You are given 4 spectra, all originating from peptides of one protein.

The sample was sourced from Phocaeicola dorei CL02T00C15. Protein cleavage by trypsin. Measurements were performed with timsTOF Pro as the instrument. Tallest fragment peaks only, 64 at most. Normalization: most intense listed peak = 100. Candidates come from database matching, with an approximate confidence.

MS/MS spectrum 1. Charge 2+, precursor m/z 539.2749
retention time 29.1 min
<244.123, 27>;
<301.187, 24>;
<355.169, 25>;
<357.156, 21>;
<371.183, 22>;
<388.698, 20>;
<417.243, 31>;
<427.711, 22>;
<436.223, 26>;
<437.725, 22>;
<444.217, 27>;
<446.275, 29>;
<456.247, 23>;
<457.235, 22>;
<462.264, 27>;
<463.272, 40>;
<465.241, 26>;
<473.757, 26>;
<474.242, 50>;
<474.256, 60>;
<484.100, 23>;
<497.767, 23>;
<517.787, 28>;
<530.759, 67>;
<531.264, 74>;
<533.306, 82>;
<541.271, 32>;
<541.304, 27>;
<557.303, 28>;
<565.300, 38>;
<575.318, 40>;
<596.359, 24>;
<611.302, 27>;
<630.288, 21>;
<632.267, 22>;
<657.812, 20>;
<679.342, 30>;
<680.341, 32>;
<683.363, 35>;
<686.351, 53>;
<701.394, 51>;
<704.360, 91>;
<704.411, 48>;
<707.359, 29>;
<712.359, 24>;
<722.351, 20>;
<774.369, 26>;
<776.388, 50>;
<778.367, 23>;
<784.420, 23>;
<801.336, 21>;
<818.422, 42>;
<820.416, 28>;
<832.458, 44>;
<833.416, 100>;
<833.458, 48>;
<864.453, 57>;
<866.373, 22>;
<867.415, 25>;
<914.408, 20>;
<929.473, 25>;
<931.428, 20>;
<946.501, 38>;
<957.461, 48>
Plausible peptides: {"MNKEEWLK": "99%"}
Assignments: 357.16 b3-NH3+; 446.28 y3+; 465.24 y7-NH3++; 473.76 y7++; 530.76 p-NH3++; 531.26 p-NH3++ isotope; 557.30 y4-H2O+; 575.32 y4+; 632.27 b5+; 686.35 y5-H2O+; 704.36 y5+; 801.34 b6-NH3+; 832.46 y6+; 833.46 y6+ isotope; 914.41 b7-NH3+; 929.47 y7-NH3+; 931.43 b7+; 946.50 y7+

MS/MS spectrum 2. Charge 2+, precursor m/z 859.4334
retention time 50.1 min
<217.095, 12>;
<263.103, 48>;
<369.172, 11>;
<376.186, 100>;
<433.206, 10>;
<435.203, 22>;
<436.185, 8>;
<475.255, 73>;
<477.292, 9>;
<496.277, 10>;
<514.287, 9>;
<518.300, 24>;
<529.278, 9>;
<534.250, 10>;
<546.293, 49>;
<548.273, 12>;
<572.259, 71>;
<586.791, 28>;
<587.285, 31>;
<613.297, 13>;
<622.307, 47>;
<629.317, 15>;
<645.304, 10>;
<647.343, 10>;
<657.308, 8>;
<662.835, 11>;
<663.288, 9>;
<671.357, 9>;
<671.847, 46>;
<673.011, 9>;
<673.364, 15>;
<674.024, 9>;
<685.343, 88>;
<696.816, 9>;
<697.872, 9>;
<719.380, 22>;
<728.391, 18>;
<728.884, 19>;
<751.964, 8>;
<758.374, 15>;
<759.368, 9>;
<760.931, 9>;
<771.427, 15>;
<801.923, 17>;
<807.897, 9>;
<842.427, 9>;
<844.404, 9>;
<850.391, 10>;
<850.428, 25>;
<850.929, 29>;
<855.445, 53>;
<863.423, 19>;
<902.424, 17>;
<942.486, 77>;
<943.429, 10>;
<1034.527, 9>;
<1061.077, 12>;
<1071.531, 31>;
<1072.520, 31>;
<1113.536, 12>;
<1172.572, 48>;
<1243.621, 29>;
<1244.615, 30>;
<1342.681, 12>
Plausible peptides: {"DFIVATESGILHEMR": "99%"}
Assignments: 263.10 b2+; 376.19 b3+; 435.20 y3+; 475.26 b4+; 518.30 a5+; 546.29 b5+; 572.26 y4+; 586.79 y10++; 613.30 y11-H2O++; 622.31 y11++; 629.32 b6-H2O+; 647.34 b6+; 662.84 y12-H2O++; 671.85 y12++; 685.34 y5+; 719.38 y13-H2O++; 728.39 y13++; 758.37 b7-H2O+; 801.92 y14++; 850.43 p-H2O++; 850.93 p-NH3++; 855.45 y7+; 863.42 b8+; 902.42 b9-H2O+; 942.49 y8+; 1071.53 y9+; 1172.57 y10+; 1243.62 y11+; 1244.62 y11+ isotope; 1342.68 y12+

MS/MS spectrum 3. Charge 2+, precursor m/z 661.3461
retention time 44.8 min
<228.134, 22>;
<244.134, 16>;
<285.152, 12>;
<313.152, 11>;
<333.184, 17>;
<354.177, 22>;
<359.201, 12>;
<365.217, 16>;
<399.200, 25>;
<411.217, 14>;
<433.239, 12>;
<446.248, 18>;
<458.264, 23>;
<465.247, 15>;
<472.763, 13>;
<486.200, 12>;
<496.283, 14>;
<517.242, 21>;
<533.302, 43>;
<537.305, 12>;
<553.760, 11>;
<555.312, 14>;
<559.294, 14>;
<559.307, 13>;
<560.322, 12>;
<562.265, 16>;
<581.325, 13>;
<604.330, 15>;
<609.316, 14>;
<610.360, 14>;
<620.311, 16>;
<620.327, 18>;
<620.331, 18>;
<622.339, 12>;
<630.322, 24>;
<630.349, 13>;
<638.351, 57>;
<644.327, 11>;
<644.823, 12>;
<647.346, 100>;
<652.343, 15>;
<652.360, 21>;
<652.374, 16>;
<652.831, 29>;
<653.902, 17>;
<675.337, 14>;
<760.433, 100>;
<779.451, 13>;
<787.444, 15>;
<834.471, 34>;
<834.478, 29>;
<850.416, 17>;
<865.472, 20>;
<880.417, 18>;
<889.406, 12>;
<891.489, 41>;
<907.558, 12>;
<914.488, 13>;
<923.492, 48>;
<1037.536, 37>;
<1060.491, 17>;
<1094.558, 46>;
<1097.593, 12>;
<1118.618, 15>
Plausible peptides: {"NLGNYINSITGR": "99%"}
Assignments: 228.13 b2+; 285.15 b3+; 333.18 y3+; 399.20 b4+; 533.30 y5+; 562.27 b5+; 604.33 y11++; 630.32 y6-NH3+; 647.35 y6+; 652.34 p-H2O++; 652.83 p-NH3++; 675.34 b6+; 760.43 y7+; 923.49 y8+; 1037.54 y9+; 1094.56 y10+

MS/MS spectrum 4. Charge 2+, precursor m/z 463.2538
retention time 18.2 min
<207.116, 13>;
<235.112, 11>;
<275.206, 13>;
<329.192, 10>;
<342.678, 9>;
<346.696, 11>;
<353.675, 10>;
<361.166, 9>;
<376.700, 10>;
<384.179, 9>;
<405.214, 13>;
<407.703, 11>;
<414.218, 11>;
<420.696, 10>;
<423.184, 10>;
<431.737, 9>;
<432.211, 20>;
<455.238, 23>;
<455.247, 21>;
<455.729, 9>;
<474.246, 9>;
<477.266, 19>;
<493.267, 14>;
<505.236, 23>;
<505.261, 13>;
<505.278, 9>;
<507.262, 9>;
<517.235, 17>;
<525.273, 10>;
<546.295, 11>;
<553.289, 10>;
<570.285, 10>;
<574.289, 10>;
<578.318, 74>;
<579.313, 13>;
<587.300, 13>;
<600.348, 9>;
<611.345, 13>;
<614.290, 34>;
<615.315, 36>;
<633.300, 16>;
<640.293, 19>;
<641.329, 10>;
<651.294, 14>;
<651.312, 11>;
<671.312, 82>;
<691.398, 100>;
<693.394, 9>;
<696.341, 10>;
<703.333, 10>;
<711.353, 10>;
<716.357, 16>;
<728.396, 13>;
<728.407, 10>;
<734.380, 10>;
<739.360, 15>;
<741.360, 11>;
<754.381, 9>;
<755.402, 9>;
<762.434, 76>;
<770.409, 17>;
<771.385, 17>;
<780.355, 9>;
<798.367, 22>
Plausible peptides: {"YAITSDKK": "98%"}
Assignments: 207.12 a2+; 235.11 b2+; 275.21 y2+; 432.21 int TSDK; 477.27 y4+; 578.32 y5+; 633.30 b6-H2O+; 651.29 b6+; 691.40 y6+; 762.43 y7+

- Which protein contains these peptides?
  Quinolinate synthase (nadA, A0A0K2HGG7).

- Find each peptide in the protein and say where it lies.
  MNKEEWLK (1-8), NLGNYINSITGR (168-179), YAITSDKK (237-244), DFIVATESGILHEMR (245-259).

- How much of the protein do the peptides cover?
  13%, that is 43 of 330 residues.